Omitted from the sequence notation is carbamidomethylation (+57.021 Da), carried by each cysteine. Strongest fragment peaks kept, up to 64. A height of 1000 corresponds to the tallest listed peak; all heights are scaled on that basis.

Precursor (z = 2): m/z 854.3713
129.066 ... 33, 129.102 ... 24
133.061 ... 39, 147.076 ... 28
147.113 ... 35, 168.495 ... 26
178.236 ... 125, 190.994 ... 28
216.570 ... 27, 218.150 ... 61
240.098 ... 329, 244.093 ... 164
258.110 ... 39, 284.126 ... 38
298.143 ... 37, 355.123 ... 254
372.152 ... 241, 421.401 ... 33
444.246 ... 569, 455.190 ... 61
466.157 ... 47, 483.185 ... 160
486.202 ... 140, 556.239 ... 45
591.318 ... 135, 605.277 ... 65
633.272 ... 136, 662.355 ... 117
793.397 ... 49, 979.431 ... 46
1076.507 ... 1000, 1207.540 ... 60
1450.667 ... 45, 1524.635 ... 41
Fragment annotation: [(147.113, "y1 +K"), (218.150, "y2 +A"), (444.246, "y4 +PE"), (591.318, "y5 +F"), (662.355, "y6 +A"), (793.397, "y7 +M"), (1076.507, "y10 +PGE"), (1207.540, "y11 +M"), (258.110, "b2 +EQ"), (129.102, "y1-H2O"), (240.098, "b2-H2O"), (355.123, "b3-H2O"), (483.185, "b4-H2O"), (244.093, "internal QD"), (284.126, "internal PGE"), (298.143, "internal PEA"), (372.152, "internal QDQ"), (486.202, "internal PGEMA"), (633.272, "internal PGEMAF")]
Suggested sequence: EQDQMPGEMAFPEAK, confident
Elemental formula: C72H110N18O26S2
Error: +0.0 ppm
Matched intensity: 84%
Backbone bonds with an ion: 9 of 14
Observed mass: 1706.728 Da
Residues the ladder does not order: E1-Q2, D3-Q4, P6-E8, P12-E13

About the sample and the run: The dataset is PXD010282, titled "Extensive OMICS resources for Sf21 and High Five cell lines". Organisms in this study: Spodoptera frugiperda and Trichoplusia ni. Sample details: strain: High Five; material: cells; extract: tryptic peptides, high pH reversed-phase prefractionated; method: MaxQuant Andromeda peak list, HCD FTMS. Digestion: trypsin. Where isotope peaks gave a fragment's charge, it was converted to its singly charged m/z.